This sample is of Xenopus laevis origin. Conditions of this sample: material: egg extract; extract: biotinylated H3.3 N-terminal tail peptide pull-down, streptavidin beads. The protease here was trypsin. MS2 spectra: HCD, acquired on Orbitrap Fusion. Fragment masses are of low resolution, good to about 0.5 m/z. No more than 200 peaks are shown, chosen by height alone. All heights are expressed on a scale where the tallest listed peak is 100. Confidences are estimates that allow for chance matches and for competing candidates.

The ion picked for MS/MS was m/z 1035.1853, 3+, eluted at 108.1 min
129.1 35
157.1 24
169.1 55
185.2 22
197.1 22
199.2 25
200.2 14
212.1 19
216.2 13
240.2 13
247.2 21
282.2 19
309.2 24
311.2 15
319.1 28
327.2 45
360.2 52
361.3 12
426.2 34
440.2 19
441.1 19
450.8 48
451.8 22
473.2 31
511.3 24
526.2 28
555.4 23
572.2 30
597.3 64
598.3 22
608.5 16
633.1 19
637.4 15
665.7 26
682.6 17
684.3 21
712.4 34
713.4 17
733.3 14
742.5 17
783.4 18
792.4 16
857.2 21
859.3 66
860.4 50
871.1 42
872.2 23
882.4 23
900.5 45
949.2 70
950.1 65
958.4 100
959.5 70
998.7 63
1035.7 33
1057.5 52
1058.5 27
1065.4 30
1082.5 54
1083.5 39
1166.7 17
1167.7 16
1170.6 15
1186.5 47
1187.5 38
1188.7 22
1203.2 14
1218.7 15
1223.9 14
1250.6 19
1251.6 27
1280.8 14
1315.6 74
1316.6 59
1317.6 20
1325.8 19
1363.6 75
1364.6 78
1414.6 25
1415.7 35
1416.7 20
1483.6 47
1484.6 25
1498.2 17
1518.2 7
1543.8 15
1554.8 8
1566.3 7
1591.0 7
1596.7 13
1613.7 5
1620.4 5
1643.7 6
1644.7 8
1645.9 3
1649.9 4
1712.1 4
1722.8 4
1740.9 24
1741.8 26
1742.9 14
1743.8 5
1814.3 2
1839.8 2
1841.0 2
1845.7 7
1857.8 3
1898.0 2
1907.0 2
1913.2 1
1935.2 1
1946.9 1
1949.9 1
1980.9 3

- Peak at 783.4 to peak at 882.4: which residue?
  Gap of 99.0 observed, consistent with residue mass 99.1 for valine (V).

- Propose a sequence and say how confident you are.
  GKQEEPNVEAPALPTQVEEVVFDAGFFR (0.99)

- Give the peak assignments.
    157.1 y1-H2O
  169.1 b2-NH3
  426.2 b4-NH3
  526.2 y4
  572.2 b5
  597.3 y5
  598.3 y5 M+1
  682.6 b13²⁺
  712.4 y6
  713.4 y6 M+1
  783.4 b7
  859.3 y7
  871.1 y15²⁺
  882.4 b8
  958.4 y8
  1057.5 y9
  1058.5 y9 M+1
  1065.4 b10-NH3
  1082.5 b10
  1083.5 b10 M+1
  1186.5 y10
  1187.5 y10 M+1
  1250.6 b12
  1280.8 b24-H2O²⁺
  1315.6 y11
  1316.6 y11 M+1
  1363.6 b13
  1364.6 b13 M+1
  1414.6 y12
  1543.8 b15-H2O
  1643.7 y14
  1722.8 y15-H2O
  1740.9 y15
  1741.8 y15 M+1
  1907.0 y17-H2O

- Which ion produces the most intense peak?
  Peak m/z 958.4 -> y8: the last 8 residues (VFDAGFFR), charge 1+.

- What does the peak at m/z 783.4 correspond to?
  The peak at m/z 783.4 is b7: the first 7 residues (GKQEEPN), charge 1+.

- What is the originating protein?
  Disks large-associated protein 5 isoform X1 (dlgap5.S, A0A8J0TQ27), residues 632 to 659; the same sequence is also encoded elsewhere (other genes: 1).

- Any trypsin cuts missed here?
  The peptide has 1, after K2.